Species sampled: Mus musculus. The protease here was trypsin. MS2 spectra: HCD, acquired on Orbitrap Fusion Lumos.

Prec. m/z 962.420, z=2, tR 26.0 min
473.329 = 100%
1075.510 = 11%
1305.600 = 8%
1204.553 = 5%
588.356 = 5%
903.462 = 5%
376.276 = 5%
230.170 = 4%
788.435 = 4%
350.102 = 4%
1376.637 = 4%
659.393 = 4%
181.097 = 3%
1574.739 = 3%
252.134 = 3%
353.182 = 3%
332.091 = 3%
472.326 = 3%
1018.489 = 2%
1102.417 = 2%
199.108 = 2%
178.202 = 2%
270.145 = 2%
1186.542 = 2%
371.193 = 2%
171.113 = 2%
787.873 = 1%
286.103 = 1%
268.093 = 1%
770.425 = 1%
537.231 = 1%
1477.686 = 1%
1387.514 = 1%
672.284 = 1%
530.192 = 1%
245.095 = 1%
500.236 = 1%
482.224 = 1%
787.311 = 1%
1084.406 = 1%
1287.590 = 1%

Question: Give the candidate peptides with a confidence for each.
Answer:
#1 DSM[Oxidation]PTATEGDDEADPK[TMT6plex]: 0.99

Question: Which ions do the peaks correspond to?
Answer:
171.113 PT-28 internal
181.097 PT-18 internal
199.108 PT internal
230.170 cleaved tag
245.095 M[Oxidation]P internal
252.134 PTA-18 internal
270.145 PTA internal
286.103 b3-64
332.091 b3-18
350.102 b3
371.193 PTAT internal
376.276 y1
473.329 y2
500.236 PTATE internal
530.192 b5-18
588.356 y3
659.393 y4
770.425 y5-18
787.873 y13^2
788.435 y5
903.462 y6
1018.489 y7
1075.510 y8
1186.542 y9-18
1204.553 y9
1287.590 y10-18
1305.600 y10
1376.637 y11
1387.514 b14-64
1477.686 y12
1574.739 y13

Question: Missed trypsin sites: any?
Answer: There are none.

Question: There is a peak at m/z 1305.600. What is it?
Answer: The identity of the m/z 1305.600 peak is y10: the last 10 residues (TEGDDEADPK), charge 1+.